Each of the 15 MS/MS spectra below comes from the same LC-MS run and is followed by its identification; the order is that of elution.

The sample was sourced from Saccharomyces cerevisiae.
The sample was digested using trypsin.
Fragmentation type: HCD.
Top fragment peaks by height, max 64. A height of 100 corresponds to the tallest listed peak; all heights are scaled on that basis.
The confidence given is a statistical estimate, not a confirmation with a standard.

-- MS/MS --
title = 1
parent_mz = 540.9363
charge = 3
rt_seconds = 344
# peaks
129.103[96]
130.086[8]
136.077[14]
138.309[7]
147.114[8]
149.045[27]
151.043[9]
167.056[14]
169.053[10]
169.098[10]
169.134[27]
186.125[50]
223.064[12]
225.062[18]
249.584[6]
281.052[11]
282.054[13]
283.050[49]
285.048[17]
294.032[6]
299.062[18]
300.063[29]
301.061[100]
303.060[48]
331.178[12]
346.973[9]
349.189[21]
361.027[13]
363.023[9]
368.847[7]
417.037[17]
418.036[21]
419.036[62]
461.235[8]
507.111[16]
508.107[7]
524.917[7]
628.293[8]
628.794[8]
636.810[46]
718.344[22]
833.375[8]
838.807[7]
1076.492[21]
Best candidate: GKYPVDKENEGEQK [90%]
Modifications: none | Precursor mass error: +4.9 ppm | Explained intensity: 36% | Cleavages seen: 6 of 13
Marked peaks:
129.10 y1-H2O
130.09 y1-NH3
136.08 Imm-Y
147.11 y1
169.10 b2-NH3
186.13 b2
331.18 b3-H2O
349.19 b3
461.24 y4
628.29 y11-NH3++
628.79 y11-NH3++ 13C
636.81 y11++
718.34 y12++
833.38 y7
1076.49 y9

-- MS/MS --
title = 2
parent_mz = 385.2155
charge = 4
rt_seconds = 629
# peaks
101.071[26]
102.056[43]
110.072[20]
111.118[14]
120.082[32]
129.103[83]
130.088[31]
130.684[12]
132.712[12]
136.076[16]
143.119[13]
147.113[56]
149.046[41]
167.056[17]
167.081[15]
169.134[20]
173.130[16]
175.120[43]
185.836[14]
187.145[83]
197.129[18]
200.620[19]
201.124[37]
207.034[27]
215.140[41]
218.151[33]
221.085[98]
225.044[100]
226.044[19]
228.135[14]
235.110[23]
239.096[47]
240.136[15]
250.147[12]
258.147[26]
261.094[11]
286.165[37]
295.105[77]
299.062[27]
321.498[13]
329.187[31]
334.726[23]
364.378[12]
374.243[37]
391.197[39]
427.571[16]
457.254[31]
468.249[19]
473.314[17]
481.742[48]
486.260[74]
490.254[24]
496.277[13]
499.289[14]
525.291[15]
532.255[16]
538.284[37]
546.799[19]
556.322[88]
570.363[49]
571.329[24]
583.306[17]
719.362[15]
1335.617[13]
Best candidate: KEAHDRIELVEAK [99%]
Modifications: none | Precursor mass error: +4.5 ppm | Explained intensity: 27% | Cleavages seen: 6 of 12
Marked peaks:
102.06 Imm-E
110.07 Imm-H
129.10 y1-H2O
130.09 y1-NH3
147.11 y1
201.12 y2-NH3
218.15 y2
240.14 b2-H2O
258.15 b2
329.19 b3
427.57 y11+++
481.74 b8-NH3++
490.25 b8++
538.28 b9-NH3++
546.80 b9++
719.36 b6-H2O

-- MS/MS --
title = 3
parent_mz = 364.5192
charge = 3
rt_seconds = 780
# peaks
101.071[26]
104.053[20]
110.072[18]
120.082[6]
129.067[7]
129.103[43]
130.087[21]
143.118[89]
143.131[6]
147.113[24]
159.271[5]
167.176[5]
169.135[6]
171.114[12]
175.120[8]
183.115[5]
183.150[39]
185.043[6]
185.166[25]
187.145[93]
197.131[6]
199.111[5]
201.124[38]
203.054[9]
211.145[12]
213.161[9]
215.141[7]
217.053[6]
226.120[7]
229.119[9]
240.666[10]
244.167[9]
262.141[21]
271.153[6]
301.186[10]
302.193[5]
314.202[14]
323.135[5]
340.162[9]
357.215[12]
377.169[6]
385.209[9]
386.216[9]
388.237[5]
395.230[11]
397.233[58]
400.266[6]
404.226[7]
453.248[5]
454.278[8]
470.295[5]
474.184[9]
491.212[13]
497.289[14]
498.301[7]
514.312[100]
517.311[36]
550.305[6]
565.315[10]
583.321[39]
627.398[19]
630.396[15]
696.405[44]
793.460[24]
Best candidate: LKDIMNDDK [90%]
Modifications: none | Precursor mass error: +2.7 ppm | Explained intensity: 15% | Cleavages seen: 6 of 8
Marked peaks:
104.05 Imm-M
129.10 y1-H2O
130.09 y1-NH3
147.11 y1
262.14 y2
357.22 b3
377.17 y3
470.30 b4
474.18 y4-NH3
491.21 y4

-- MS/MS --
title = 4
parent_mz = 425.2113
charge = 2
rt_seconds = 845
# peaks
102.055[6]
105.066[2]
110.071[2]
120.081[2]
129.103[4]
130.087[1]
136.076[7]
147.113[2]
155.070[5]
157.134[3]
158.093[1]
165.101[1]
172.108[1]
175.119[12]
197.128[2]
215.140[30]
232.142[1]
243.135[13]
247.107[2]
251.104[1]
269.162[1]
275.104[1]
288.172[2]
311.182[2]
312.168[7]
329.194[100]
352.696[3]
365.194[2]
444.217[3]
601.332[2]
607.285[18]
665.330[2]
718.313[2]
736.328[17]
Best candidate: IEYDPGR [99%]
Modifications: none | Precursor mass error: +6.1 ppm | Explained intensity: 84% | Cleavages seen: 6 of 6
Marked peaks:
102.06 Imm-E
136.08 Imm-Y
158.09 y1-NH3
175.12 y1
215.14 a2
232.14 y2
243.14 b2
311.18 y3-H2O
312.17 y3-NH3
329.19 y3
444.22 y4
607.29 y5
718.31 y6-H2O
736.33 y6

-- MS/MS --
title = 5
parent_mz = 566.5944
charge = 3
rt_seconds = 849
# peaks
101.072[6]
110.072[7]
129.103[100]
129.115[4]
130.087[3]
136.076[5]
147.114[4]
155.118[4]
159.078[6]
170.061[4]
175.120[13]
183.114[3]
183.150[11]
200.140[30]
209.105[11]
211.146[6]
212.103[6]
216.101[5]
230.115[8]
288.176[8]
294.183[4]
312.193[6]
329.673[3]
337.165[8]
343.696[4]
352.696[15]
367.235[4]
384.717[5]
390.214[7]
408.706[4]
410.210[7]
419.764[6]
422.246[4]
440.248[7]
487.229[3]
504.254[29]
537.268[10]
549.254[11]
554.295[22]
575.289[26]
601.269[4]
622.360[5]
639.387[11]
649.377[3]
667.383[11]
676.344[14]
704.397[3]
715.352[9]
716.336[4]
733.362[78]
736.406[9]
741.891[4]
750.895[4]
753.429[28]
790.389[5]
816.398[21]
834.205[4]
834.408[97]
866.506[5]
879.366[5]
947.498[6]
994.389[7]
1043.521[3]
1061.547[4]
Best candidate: SQNRDYDDEPFRR [90%]
Modifications: none | Precursor mass error: +3.5 ppm | Explained intensity: 13% | Cleavages seen: 6 of 12
Marked peaks:
101.07 Imm-Q
129.12 Imm-R
136.08 Imm-Y
175.12 y1
216.10 b2
288.18 y4++
343.70 y5-H2O++
352.70 y5++
410.21 y6++
549.25 y8++
601.27 b5
704.40 y5
879.37 b7
994.39 b8
Likely interfering peptide: AKPLTQNITGTANTNR, 3+, precursor 567.31. Ions: b2 200.14, y4 504.25, y5 575.29, b6 639.39, y6 676.34, y7 733.36, b7 753.43, y8 834.41, b8 866.51, y9 947.50

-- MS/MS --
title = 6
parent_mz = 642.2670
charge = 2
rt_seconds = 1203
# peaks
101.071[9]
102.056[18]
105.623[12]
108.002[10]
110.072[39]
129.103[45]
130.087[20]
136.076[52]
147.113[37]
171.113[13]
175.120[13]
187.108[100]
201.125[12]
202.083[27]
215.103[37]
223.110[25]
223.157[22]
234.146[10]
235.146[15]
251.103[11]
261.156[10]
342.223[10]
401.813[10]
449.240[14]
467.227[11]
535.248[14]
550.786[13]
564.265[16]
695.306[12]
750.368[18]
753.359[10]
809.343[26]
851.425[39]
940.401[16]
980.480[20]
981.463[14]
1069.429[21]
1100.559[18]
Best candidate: DVEMNMDSTNK [99%]
Modifications: none | Precursor mass error: +1.9 ppm | Explained intensity: 45% | Cleavages seen: 8 of 10
Marked peaks:
102.06 Imm-E
129.10 y1-H2O
130.09 y1-NH3
147.11 y1
187.11 a2
215.10 b2
261.16 y2
449.24 y4
564.27 y5
695.31 y6
809.34 y7
940.40 y8
1069.43 y9

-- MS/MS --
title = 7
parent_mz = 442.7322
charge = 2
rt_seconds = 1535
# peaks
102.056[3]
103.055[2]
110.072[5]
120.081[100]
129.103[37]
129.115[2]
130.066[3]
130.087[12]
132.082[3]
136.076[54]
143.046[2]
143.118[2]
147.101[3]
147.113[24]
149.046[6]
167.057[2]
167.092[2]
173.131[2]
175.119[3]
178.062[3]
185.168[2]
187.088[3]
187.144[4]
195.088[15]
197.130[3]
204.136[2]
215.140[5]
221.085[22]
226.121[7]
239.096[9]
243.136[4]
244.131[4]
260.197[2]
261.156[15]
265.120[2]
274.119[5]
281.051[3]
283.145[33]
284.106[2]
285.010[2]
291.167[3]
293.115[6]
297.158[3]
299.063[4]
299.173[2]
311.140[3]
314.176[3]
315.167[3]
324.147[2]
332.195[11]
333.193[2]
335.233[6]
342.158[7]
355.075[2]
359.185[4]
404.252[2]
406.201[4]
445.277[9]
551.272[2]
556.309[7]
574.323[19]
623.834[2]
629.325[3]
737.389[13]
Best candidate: FYELANK [99%]
Modifications: none | Precursor mass error: +6.6 ppm | Explained intensity: 69% | Cleavages seen: 6 of 6
Marked peaks:
102.06 Imm-E
120.08 Imm-F
129.10 y1-H2O
130.09 y1-NH3
136.08 Imm-Y
147.11 y1
215.14 internal EL-CO
243.14 internal EL
244.13 y2-NH3
261.16 y2
265.12 internal YE-CO
283.15 a2
293.12 internal YE
299.17 internal LAN
311.14 b2
315.17 y3-NH3
332.20 y3
406.20 internal YEL
445.28 y4
556.31 y5-H2O
574.32 y5
737.39 y6

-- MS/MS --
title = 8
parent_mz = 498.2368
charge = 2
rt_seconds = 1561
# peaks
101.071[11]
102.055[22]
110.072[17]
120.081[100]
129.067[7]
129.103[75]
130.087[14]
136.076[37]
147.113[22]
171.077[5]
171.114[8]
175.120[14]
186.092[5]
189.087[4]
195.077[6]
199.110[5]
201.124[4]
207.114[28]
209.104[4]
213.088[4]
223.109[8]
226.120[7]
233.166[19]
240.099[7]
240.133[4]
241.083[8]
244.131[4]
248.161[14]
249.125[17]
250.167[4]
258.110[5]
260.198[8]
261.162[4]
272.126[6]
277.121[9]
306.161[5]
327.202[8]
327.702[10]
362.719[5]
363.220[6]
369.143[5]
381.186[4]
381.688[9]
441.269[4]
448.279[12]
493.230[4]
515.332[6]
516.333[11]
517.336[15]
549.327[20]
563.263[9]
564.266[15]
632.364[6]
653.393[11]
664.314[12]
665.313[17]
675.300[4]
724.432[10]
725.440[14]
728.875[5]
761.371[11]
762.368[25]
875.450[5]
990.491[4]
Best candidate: SFPTAGEMR [99%]
Modifications: none | Precursor mass error: +4.8 ppm | Explained intensity: 28% | Cleavages seen: 5 of 8
Marked peaks:
102.06 Imm-E
120.08 Imm-F
175.12 y1
207.11 a2
240.10 internal AGE-H2O
258.11 internal AGE
306.16 y2
381.19 y7++
563.26 y5
664.31 y6
761.37 y7

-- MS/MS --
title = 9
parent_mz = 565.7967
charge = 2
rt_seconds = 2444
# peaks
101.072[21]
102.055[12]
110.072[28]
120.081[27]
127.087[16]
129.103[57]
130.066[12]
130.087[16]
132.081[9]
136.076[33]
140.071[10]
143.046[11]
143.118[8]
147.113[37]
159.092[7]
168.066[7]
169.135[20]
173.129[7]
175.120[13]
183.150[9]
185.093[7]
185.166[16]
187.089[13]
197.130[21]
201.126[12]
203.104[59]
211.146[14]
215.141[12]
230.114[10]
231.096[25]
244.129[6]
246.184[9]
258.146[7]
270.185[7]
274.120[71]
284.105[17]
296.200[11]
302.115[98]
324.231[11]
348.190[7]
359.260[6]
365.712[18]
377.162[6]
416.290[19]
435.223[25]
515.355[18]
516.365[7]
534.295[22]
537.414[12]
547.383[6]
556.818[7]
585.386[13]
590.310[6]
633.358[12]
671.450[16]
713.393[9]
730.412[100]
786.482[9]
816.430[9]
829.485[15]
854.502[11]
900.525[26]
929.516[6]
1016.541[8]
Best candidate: DWVPVVSNSK [99%]
Modifications: none | Precursor mass error: +1.8 ppm | Explained intensity: 44% | Cleavages seen: 7 of 9
Marked peaks:
129.10 y1-H2O
130.09 y1-NH3
147.11 y1
159.09 Imm-W
274.12 a2
284.11 b2-H2O
296.20 internal VPV
302.12 b2
348.19 y3
365.71 y7++
435.22 y4
534.30 y5
633.36 y6
713.39 y7-NH3
730.41 y7
829.49 y8

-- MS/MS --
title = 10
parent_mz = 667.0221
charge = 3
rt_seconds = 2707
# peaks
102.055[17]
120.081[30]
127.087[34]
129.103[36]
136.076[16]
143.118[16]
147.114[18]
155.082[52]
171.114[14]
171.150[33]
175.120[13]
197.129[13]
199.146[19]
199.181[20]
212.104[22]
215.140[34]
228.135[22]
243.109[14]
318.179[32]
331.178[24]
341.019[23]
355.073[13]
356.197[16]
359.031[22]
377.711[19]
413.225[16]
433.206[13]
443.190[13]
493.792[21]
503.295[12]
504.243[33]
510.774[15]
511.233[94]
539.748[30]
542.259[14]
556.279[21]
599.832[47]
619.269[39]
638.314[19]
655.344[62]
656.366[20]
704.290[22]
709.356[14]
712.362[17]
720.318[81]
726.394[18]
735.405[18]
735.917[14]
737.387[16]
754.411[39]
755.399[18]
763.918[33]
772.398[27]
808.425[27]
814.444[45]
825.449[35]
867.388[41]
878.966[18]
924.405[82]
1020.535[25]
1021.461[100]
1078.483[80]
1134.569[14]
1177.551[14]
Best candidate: ELETGGTLPDLSISRPSAR [90%]
Modifications: none | Precursor mass error: +3.1 ppm | Explained intensity: 14% | Cleavages seen: 7 of 18
Marked peaks:
102.06 a1
175.12 y1
215.14 a2
493.79 y9++
599.83 y11++
735.41 y14++
755.40 y15-NH3++
763.92 y15++
814.44 y16++
878.97 y17++

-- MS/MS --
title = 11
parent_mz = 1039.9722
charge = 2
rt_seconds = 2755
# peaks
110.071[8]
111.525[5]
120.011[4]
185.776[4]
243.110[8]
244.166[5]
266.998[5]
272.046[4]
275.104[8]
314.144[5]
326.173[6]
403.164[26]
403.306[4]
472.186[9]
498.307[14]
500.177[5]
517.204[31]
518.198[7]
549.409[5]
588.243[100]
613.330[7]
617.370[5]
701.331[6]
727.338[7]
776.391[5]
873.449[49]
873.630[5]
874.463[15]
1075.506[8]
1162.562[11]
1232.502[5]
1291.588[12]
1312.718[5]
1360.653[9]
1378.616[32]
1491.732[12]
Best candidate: [-17.0265]-QYQNALSESSDPYDTHLK [99%]
Modifications: cyclisation to pyroglutamate on the N-terminus | Precursor mass error: +3.4 ppm | Explained intensity: 71% | Cleavages seen: 11 of 17
Marked peaks:
110.07 Imm-H
243.11 internal QN
275.10 b2
314.14 internal QNA
403.16 b3
498.31 y4
500.18 b4-NH3
517.20 b4
588.24 b5
613.33 y5
701.33 b6
776.39 y6
873.45 y7
1075.51 y9
1291.59 y11
1378.62 y12

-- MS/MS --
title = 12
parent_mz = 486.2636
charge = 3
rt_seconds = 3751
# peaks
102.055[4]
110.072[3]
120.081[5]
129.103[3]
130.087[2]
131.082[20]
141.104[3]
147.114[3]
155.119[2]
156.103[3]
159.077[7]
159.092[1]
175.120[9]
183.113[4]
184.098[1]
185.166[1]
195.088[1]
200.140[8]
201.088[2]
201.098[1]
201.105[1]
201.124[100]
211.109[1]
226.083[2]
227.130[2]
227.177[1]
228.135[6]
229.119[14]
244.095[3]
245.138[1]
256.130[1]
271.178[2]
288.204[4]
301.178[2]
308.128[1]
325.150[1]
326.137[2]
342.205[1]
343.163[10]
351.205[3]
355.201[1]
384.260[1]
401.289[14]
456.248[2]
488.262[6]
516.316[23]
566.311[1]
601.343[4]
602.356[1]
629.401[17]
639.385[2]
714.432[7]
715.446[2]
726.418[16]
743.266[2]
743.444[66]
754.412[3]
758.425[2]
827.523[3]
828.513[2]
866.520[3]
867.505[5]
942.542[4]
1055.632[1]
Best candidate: SAENLDILLHGFK [90%]
Modifications: none | Precursor mass error: -2.2 ppm | Explained intensity: 18% | Cleavages seen: 9 of 12
Marked peaks:
102.06 Imm-E
110.07 Imm-H
120.08 Imm-F
129.10 y1-H2O
130.09 y1-NH3
131.08 a2
147.11 y1
159.08 b2
301.18 y5++
351.21 y3
488.26 y4
601.34 y5
714.43 y6
827.52 y7
942.54 y8
1055.63 y9

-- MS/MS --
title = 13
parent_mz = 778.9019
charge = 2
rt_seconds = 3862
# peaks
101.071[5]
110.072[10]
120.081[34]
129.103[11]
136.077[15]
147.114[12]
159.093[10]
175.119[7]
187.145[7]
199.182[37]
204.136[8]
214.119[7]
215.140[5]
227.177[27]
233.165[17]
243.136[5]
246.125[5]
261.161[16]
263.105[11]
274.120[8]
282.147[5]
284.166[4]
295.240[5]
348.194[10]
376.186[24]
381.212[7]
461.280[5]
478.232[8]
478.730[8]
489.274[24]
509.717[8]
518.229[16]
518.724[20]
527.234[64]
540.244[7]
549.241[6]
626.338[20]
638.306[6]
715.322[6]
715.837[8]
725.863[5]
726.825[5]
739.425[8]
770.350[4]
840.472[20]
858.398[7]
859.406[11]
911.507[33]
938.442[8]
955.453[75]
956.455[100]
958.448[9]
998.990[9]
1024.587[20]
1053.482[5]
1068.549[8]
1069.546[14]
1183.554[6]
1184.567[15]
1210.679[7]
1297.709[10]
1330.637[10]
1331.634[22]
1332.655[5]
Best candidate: ILFDLPGYSTSTSR [99%]
Modifications: none | Precursor mass error: +0.7 ppm | Explained intensity: 32% | Cleavages seen: 7 of 13
Marked peaks:
120.08 Imm-F
136.08 Imm-Y
175.12 y1
199.18 a2
227.18 b2
376.19 internal LFD
461.28 a4
478.23 y9++
478.73 y9++ 13C
489.27 b4
638.31 y6
858.40 y8
955.45 y9
1068.55 y10
1183.55 y11
1330.64 y12

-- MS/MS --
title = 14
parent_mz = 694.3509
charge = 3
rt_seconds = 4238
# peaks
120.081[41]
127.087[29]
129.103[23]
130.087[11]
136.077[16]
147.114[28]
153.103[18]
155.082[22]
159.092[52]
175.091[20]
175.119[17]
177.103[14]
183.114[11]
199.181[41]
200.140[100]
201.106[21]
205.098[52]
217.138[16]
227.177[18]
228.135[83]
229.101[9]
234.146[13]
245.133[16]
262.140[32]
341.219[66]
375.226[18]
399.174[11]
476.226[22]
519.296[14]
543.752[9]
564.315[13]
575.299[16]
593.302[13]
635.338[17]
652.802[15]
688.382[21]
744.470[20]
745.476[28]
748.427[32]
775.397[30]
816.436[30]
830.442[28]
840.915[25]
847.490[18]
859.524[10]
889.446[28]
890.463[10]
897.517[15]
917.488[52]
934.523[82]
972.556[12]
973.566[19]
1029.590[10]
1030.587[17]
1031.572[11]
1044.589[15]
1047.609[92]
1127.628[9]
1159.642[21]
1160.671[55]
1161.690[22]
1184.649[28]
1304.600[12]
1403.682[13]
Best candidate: FGVPMGYGGPHAAFFAVIDK [90%]
Modifications: none | Precursor mass error: +3.3 ppm | Explained intensity: 20% | Cleavages seen: 7 of 19
Marked peaks:
120.08 Imm-F
129.10 y1-H2O
130.09 y1-NH3
136.08 Imm-Y
147.11 y1
177.10 a2
205.10 b2
262.14 y2
375.23 y3
593.30 y17+++
775.40 y15++
840.92 y16++
889.45 y17++
Likely interfering peptide: AMGPLTQLVWDR, 2+, precursor 693.87. Ions: y1 175.12, y3 476.23, y4 575.30, y5 688.38, y6 816.44, y7 917.49, y9 1127.63, y10 1184.65

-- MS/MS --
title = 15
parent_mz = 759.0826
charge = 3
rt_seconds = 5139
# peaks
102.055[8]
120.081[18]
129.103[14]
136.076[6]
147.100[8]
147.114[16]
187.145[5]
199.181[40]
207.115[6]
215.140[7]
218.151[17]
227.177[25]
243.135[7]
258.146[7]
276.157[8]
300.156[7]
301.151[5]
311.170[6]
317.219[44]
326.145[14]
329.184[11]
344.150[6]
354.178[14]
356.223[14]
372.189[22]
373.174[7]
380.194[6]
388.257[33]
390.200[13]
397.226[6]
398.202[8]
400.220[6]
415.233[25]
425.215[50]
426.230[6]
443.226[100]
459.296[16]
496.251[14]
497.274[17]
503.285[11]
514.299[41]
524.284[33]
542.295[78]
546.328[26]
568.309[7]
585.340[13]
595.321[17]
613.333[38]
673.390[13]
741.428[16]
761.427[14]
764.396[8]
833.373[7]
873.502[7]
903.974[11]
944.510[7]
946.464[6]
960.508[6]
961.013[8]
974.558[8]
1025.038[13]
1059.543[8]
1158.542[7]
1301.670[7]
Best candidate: LLEIGFRDDLETISGILNEK [99%]
Modifications: none | Precursor mass error: +6.7 ppm | Explained intensity: 29% | Cleavages seen: 12 of 19
Marked peaks:
102.06 Imm-E
120.08 Imm-F
129.10 y1-H2O
147.11 y1
199.18 a2
227.18 b2
243.14 y4-H2O++
258.15 y2-H2O
276.16 y2
300.16 internal EIG
344.15 internal DDL
356.22 b3
372.19 y3-H2O
373.17 y3-NH3
390.20 y3
503.29 y4
673.39 b6
873.50 y8
903.97 y16++
944.51 b8
960.51 y17++
961.01 y17++ 13C
974.56 y9
1025.04 y18++
1059.54 b9
1301.67 b11